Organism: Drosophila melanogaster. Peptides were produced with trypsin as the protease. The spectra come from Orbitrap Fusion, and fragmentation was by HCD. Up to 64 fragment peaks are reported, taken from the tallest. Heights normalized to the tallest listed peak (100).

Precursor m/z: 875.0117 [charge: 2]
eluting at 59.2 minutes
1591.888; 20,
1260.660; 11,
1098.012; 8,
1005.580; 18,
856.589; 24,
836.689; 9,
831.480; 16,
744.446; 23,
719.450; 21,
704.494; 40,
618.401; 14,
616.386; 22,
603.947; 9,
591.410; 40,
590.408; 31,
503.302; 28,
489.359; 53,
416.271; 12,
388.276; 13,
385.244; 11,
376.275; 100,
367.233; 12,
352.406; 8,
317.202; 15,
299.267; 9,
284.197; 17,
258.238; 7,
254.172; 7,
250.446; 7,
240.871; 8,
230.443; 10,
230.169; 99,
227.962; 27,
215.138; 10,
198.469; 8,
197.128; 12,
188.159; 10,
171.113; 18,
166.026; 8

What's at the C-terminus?
Lysine, i.e. K.

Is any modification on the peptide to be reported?
Yes. To be listed: a TMT 6/10/11-plex tag on the N-terminus and a TMT 6/10/11-plex tag on K12.

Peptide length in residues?
Peptide length = 12 residues.

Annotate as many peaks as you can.
230.169 (whole tag), 317.202 (b(1)), 376.275 (y(1)), 388.276 (a(2)), 416.271 (b(2)), 489.359 (y(2)), 503.302 (b(3)), 616.386 (b(4)), 618.401 (y(3)), 719.450 (y(4)), 744.446 (b(5)), 831.480 (b(6)), 1005.580 (y(7)), 1260.660 (b(10))

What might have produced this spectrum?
{"(tmt)-SVSLQSAQTELK(tmt)": 0.99}

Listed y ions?
y1, y2, y3, y4 and y7.

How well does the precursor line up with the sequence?
theoretical_mz=875.0116; error=+0.2 ppm.

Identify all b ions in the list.
b1, b2, b3, b4, b5, b6 and b10.

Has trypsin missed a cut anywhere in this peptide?
There are none.